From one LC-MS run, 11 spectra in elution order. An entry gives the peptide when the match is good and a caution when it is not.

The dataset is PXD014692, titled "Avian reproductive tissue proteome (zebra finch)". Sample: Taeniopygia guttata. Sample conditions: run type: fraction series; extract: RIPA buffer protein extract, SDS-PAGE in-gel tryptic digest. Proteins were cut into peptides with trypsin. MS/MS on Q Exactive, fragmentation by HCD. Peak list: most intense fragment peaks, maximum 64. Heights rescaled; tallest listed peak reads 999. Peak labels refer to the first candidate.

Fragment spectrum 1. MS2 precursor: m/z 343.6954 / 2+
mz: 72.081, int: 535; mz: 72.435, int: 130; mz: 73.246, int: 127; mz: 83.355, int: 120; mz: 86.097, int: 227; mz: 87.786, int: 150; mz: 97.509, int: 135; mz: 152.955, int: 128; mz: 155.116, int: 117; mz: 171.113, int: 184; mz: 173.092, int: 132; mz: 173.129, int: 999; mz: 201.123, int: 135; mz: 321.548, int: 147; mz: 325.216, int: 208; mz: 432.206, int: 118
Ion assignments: no ion series assigned
Shortlist: unassigned

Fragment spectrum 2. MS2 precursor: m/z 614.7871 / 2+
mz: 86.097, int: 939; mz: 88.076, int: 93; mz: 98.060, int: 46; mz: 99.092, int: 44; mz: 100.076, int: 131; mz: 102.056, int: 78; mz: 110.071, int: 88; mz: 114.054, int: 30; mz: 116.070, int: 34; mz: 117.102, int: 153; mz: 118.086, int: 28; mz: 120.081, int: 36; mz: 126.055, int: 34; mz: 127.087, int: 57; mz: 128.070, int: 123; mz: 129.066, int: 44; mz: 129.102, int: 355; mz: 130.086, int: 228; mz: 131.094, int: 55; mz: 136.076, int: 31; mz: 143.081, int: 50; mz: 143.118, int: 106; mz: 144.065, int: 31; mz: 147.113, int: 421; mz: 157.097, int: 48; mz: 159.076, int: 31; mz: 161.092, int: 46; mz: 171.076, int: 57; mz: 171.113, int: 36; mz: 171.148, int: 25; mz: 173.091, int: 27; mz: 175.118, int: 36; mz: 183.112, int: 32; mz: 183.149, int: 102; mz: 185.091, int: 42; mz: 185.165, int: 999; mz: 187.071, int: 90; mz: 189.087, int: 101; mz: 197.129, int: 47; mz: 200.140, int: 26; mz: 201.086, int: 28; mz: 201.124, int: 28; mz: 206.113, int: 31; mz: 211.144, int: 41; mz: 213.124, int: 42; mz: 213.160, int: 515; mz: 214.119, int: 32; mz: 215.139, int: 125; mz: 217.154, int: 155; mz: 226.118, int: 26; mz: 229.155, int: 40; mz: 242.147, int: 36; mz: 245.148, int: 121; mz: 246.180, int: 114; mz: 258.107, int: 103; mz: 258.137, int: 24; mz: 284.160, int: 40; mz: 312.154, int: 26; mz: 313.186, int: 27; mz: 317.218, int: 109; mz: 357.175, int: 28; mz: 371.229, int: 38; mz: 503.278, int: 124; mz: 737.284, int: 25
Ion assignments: no ion series assigned
Shortlist: none found

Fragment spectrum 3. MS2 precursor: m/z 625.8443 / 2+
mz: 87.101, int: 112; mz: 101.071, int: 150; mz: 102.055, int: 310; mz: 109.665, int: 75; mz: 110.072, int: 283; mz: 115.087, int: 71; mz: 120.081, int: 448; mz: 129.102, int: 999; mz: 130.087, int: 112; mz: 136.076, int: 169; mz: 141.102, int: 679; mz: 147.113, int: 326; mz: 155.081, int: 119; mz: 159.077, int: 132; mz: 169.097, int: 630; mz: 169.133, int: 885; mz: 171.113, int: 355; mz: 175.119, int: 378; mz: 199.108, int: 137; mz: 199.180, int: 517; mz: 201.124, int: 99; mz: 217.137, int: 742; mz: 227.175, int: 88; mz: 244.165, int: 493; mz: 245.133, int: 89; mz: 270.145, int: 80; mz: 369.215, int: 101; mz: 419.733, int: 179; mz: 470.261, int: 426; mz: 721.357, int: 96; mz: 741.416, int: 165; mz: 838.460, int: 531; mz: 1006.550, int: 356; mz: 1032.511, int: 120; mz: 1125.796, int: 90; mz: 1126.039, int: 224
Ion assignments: y1 +K = 147.113, y2 +P = 244.165, y4 +PE = 470.261, y7 +TAV = 741.416, y8 +P = 838.460, y8++ = 419.733, y10 +PA = 1006.550, b2 +LM = 245.133, y1-H2O = 129.102, y1-NH3 = 130.087, a2 = 217.137, APT internal = 270.145, PTAV internal = 369.215, imm E = 102.055
Shortlist:
- LMPAPTAVPEPK, 0.95

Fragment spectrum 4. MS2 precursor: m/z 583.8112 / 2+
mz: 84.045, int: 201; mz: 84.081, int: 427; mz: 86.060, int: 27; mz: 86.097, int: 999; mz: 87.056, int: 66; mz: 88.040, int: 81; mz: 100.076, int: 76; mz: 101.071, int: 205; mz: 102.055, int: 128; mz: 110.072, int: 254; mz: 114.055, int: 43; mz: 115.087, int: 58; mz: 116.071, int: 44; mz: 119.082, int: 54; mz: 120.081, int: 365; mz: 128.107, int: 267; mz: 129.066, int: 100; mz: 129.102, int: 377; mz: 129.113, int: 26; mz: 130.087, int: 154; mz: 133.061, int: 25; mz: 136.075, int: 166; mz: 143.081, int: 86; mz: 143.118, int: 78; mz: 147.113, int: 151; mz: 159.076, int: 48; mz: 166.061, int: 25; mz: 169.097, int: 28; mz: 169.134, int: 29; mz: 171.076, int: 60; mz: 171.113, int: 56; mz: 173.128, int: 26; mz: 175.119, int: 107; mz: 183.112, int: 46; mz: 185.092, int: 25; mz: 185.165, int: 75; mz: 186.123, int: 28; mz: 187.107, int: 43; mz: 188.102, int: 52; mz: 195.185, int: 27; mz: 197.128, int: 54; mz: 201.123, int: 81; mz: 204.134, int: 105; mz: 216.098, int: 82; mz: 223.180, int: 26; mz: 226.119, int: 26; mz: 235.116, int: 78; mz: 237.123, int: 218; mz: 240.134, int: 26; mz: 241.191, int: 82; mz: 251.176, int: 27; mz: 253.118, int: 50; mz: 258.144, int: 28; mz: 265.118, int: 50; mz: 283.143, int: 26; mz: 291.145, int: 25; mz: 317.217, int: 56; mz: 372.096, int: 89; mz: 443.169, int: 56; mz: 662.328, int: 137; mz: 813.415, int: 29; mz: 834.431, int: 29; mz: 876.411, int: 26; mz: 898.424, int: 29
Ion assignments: no ion series assigned
Shortlist: unidentified

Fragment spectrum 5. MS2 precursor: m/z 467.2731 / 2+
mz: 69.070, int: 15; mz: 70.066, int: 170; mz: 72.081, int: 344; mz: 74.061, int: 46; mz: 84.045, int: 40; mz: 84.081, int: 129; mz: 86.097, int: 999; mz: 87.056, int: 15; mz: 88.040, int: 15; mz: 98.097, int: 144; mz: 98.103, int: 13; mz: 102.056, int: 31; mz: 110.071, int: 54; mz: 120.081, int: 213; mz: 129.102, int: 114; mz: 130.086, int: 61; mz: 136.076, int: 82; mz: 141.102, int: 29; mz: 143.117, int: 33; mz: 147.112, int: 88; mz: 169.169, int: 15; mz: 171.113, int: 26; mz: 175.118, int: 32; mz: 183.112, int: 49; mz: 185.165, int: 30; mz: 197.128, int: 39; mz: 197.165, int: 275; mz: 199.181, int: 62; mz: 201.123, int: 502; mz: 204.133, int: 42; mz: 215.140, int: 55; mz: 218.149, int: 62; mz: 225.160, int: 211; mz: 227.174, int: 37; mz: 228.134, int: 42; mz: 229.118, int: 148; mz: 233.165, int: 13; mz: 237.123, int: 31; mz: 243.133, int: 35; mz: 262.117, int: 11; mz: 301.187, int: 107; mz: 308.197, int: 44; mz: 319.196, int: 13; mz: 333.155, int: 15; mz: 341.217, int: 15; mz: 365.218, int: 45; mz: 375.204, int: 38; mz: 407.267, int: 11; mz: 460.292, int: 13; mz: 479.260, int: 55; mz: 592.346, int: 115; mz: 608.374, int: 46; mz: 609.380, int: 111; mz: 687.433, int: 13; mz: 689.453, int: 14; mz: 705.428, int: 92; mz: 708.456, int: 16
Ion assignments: y1 +K = 147.112, y2 +A = 218.149, y3 +F = 365.218, y4 +N = 479.260, y5 +L = 592.346, y6 +I = 705.428, b2 +DL = 229.118, y1-H2O = 129.102, y1-NH3 = 130.086, a1 = 88.040, a2 = 201.123, LI-CO internal = 199.181, LI internal = 227.174, LN internal = 228.134, NF internal = 262.117, NFA internal = 333.155, ILN internal = 341.217, LNF internal = 375.204, imm K-NH3 = 84.081, imm L/I = 86.097, imm N = 87.056, imm F = 120.081
Shortlist:
- DLILNFAK, 0.95

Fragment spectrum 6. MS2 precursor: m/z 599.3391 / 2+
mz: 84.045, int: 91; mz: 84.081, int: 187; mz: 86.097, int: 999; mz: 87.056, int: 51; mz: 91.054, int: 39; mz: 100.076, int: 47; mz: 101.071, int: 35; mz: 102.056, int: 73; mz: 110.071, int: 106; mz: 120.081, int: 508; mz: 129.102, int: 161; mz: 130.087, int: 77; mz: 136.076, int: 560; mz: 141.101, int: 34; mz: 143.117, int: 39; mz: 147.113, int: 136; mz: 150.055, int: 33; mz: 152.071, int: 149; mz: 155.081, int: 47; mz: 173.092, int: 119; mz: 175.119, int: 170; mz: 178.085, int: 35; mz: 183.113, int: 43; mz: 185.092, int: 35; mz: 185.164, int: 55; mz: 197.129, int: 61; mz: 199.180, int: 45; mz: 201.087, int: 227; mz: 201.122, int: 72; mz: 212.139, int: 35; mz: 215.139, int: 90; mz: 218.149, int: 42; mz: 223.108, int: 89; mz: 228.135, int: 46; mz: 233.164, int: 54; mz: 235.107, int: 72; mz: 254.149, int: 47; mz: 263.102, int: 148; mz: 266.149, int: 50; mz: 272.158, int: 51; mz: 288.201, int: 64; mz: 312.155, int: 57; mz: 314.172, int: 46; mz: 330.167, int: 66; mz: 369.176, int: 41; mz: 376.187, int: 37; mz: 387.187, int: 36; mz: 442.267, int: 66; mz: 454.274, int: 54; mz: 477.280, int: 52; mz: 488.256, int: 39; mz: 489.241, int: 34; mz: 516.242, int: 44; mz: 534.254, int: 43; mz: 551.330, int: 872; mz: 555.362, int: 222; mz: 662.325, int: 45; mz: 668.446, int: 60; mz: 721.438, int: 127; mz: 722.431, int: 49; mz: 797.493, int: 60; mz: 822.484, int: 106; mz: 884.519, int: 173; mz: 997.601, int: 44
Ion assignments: y1 +R = 175.119, y2 +I = 288.201, y5 +PGI = 555.362, y6 +L = 668.446, y7 +E = 797.493, y8 +S = 884.519, y9 +I = 997.601, b2 +AE = 201.087, b3 +I = 314.172, a2 = 173.092, EIS-H2O internal = 312.155, EIS internal = 330.167, imm E-H2O = 84.045, imm L/I = 86.097, imm E = 102.056
Shortlist:
- AEISELPGIIR, 0.85

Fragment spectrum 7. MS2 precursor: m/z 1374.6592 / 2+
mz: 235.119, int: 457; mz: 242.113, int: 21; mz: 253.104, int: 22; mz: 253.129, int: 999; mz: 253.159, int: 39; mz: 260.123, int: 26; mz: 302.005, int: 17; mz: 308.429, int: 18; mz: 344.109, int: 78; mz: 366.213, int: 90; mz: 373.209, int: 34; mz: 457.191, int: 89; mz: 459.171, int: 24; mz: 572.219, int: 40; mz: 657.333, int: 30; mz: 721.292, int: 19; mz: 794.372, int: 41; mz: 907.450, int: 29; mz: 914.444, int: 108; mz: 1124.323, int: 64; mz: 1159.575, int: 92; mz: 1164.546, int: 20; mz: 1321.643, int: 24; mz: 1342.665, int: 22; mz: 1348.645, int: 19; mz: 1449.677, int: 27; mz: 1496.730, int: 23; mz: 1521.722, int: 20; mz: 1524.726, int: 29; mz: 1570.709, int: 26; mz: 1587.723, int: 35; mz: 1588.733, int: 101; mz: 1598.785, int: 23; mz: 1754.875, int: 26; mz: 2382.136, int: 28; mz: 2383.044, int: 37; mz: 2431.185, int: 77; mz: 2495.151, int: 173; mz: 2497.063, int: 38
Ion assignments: no ion series assigned
Shortlist: none found

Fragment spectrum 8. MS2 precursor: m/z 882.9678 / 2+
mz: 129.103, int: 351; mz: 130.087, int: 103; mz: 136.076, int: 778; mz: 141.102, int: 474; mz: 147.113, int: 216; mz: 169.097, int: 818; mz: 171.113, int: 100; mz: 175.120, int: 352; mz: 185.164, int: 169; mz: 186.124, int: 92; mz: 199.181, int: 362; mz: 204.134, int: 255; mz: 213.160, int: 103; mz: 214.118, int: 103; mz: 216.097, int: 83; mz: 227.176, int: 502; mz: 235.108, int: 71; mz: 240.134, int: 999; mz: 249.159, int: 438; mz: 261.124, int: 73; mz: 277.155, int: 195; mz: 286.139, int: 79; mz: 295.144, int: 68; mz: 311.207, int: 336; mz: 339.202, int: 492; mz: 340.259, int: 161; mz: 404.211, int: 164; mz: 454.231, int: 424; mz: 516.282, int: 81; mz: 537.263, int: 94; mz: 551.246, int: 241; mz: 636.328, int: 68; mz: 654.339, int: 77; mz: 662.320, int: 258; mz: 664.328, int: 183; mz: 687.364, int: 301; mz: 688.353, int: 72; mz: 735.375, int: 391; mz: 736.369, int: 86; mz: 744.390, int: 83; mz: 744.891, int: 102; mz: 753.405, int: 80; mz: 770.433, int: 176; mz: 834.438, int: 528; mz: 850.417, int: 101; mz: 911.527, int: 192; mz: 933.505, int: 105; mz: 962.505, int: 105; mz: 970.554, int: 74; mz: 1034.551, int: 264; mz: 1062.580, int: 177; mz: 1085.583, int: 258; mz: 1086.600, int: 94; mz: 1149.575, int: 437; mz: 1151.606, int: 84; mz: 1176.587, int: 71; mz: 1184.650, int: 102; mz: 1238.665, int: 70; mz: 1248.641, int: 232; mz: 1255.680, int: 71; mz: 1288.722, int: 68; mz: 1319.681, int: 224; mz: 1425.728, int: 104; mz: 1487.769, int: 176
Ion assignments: no ion series assigned
Shortlist: unassigned

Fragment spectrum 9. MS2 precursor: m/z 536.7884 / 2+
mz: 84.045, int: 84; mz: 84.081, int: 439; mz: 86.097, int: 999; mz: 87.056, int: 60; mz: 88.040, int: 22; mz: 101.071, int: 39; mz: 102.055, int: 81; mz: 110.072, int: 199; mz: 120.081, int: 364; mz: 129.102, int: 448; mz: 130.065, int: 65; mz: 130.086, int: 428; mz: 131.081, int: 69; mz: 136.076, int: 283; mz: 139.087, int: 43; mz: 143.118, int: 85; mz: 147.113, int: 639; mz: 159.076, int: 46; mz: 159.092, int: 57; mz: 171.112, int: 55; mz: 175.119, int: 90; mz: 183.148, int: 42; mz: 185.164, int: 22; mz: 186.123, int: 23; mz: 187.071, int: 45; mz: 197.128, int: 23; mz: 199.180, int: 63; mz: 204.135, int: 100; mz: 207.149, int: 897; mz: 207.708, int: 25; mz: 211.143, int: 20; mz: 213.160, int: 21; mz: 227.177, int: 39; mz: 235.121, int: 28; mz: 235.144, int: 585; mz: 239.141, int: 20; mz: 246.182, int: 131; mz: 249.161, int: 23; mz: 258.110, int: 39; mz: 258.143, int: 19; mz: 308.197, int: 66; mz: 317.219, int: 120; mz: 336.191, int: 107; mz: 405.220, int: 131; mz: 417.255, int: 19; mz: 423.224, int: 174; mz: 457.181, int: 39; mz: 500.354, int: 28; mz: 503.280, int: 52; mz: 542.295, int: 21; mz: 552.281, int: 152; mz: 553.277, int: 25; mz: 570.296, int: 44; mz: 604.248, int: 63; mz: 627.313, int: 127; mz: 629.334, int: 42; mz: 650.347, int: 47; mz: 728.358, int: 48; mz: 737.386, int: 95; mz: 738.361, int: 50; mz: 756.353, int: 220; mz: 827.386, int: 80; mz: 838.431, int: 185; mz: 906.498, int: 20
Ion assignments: y1 +K = 147.113, y2 +V = 246.182, y3 +A = 317.219, y5 +EG = 503.280, b5 = 570.296, b7 +EG = 756.353, b8 +A = 827.386, y1-H2O = 129.102, y1-NH3 = 130.086, b5-H2O = 552.281, b5-NH3 = 553.277, b7-H2O = 738.361, a1 = 101.071, EGA internal = 258.110, imm E-H2O = 84.045, imm K-NH3 = 84.081, imm E = 102.055
Shortlist:
- QSRTPEGAVK, 0.35

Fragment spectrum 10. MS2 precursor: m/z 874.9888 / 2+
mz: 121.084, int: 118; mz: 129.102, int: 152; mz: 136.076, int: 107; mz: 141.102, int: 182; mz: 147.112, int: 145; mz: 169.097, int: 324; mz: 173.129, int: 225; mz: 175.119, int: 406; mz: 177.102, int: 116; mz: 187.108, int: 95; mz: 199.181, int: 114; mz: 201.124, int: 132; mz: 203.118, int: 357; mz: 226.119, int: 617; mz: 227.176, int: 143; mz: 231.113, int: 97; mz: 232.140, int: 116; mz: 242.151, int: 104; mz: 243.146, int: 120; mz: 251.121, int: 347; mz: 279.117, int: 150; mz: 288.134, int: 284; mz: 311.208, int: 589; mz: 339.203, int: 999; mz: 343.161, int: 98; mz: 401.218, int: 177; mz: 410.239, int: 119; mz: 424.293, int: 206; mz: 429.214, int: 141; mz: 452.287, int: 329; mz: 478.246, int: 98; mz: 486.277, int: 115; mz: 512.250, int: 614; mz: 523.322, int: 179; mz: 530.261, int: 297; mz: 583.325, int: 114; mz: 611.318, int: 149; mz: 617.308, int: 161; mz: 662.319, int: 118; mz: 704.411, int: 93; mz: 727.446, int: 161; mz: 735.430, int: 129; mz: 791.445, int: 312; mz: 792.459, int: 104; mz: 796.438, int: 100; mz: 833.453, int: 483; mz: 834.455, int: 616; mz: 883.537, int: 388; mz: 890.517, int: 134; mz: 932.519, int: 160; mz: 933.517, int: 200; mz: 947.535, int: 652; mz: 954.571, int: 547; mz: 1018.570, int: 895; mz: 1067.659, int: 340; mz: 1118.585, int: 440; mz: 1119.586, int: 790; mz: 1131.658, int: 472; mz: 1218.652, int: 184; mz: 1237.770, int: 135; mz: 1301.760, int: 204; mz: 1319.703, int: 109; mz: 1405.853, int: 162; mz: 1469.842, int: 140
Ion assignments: no ion series assigned
Shortlist: unknown

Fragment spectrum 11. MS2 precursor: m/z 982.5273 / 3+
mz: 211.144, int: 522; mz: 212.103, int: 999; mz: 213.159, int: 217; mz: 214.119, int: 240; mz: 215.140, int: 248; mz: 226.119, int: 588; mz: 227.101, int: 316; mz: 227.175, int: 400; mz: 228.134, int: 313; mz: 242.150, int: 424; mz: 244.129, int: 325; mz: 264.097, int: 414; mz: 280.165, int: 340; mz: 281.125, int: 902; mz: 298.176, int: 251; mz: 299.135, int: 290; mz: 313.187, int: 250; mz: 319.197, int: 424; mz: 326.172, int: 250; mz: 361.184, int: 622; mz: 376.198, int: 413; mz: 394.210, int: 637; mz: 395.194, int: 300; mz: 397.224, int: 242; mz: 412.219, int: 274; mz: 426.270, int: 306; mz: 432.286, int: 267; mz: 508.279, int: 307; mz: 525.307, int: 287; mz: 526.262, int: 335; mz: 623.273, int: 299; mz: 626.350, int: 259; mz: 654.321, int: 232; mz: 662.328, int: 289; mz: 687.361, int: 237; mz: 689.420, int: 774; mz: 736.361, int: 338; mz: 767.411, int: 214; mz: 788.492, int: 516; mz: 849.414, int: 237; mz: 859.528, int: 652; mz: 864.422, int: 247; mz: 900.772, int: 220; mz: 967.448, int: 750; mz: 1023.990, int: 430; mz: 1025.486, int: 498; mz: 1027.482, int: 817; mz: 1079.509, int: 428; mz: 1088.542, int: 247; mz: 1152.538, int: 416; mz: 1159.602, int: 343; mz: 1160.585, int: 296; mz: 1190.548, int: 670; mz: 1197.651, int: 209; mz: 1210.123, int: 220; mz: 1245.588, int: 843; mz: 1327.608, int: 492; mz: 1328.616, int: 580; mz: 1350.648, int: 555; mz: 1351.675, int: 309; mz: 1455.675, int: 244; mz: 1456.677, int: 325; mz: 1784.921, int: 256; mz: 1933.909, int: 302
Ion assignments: no ion series assigned
Shortlist: none found